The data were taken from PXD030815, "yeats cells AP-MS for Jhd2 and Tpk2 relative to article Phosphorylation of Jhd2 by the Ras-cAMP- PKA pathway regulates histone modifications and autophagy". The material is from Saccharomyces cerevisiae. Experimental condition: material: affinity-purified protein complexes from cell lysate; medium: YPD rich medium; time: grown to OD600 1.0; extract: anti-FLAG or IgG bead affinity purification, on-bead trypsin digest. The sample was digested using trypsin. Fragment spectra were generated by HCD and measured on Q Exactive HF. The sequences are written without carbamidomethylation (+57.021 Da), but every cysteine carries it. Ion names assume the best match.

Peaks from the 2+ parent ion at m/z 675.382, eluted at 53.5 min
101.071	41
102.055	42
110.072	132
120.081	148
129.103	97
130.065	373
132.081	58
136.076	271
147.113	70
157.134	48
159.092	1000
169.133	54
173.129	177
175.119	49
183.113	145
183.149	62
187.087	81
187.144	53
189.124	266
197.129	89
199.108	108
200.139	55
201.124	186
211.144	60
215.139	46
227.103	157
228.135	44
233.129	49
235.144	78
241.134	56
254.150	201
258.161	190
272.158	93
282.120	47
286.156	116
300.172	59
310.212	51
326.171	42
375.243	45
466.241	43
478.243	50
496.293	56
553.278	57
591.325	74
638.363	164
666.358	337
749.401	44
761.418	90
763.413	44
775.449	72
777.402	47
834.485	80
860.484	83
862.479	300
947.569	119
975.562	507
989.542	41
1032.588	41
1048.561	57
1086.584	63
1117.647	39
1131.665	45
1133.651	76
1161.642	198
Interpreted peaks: y(2) (189.124), b(2) (201.124), b(3) (272.158), b(7) (666.358), b(8) (763.413), b(9) (862.479), b(10) (975.562), b(11) (1161.642), b(2)-H2O (183.113), b(3)-H2O (254.150), a(2) (173.129), a(7) (638.363), a(9) (834.485), a(10) (947.569), a(11) (1133.651), internal-PV-CO (169.133), internal-PV (197.129), internal-WV-CO (258.161), internal-SGH (282.120), internal-WV (286.156), internal-IW (300.172), internal-PVI (310.212), internal-PVIW (496.293), imm(H) (110.072), imm(W) (159.092)
First choice: LSALSGHPVIWVA, 98%
Chemical formula: C64H100N16O16
Monoisotopic mass: 1348.7503 Da
Explained intensity: 61%
Cleavages seen: 7 of 12
From protein: Transketolase 1 (TKL1, P23254)
Residues: 455-467
Taxon: Saccharomyces cerevisiae
Precursor neutral mass: 1348.749 Da